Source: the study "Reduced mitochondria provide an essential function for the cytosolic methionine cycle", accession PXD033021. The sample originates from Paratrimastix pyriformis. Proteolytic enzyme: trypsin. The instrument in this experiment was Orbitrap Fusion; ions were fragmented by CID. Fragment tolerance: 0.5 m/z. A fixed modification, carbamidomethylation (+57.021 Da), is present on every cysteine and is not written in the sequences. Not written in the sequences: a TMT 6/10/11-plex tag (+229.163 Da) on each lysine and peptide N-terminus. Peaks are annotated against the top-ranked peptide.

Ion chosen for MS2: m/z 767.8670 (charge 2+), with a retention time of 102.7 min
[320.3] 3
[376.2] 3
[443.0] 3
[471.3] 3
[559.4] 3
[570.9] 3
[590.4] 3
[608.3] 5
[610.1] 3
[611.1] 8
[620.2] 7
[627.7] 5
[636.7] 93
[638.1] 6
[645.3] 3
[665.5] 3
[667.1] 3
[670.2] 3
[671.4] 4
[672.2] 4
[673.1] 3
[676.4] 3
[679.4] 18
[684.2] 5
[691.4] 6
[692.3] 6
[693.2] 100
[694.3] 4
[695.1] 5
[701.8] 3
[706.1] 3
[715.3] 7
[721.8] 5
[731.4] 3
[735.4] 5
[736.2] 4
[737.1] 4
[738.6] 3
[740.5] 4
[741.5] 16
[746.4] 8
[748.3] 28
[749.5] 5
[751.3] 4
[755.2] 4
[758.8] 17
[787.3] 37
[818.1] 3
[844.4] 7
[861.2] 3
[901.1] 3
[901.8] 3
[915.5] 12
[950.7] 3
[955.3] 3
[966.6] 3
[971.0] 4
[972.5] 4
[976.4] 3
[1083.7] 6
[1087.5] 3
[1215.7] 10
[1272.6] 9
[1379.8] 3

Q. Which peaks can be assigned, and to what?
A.
ion	m/z
y3 +GIM	320.3
y6 +GDQ	620.2
y7 +A	691.4
y8 +G	748.3
y10 +DI	976.4
b3 +AEE	559.4
b5 +DI	787.3
b7 +GA	915.5
b8 +G	972.5
b10 +DQ	1215.7
b11 +G	1272.6
p-H2O++	758.8
y8 isotope	749.5

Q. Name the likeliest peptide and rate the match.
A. AEEDIGAGDQGIM (prob. 99%)

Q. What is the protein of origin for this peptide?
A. S-adenosylmethionine synthase (PAPYR_3833, A0ABQ8UNS9), residues 117 to 129.

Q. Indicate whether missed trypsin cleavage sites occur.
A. No.